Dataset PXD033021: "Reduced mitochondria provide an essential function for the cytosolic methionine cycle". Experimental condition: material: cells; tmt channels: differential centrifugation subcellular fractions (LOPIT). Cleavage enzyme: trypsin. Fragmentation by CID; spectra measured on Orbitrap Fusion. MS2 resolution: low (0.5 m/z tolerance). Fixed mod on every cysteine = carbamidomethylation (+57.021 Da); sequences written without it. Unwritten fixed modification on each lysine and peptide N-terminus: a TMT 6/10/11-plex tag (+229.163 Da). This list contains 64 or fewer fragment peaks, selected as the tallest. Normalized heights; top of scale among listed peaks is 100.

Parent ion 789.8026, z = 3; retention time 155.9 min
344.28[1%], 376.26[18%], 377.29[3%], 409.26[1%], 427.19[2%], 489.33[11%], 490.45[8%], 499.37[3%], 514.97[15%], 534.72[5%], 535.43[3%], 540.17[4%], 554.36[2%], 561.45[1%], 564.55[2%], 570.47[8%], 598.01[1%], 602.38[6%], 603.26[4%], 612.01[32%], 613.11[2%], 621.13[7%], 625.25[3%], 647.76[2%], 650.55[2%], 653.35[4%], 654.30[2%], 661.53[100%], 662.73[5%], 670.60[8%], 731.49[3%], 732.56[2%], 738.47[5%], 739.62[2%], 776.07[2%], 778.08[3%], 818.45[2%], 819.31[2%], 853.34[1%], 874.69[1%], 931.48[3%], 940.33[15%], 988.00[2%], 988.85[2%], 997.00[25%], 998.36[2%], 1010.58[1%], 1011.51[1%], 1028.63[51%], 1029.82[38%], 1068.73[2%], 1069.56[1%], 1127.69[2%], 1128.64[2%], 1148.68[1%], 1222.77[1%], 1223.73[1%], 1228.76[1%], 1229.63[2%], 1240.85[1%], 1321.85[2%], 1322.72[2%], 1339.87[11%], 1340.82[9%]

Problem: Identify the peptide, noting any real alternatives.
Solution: NPLALDSGAATVPLSELLK
Match probability: 99%
Alternatives: none close

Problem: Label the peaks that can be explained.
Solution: 376.26 -> y_1, 377.29 -> y_1 13C, 489.33 -> y_2, 514.97 -> y_7^2, 534.72 -> b_9^2, 570.47 -> b_10^2, 602.38 -> y_3, 612.01 -> b_11-H2O^2, 625.25 -> b_4, 661.53 -> b_12-H2O^2, 670.60 -> b_12^2, 731.49 -> y_4, 732.56 -> y_4 13C, 738.47 -> b_5, 739.62 -> b_5 13C, 818.45 -> y_5, 940.33 -> b_17^2, 997.00 -> b_18^2, 1028.63 -> y_7, 1029.82 -> y_7 13C, 1127.69 -> y_8, 1128.64 -> y_8 13C, 1228.76 -> y_9, 1339.87 -> b_12, 1340.82 -> b_12 13C

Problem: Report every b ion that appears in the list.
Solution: b4, b5, b9, b10, b12, b17 and b18.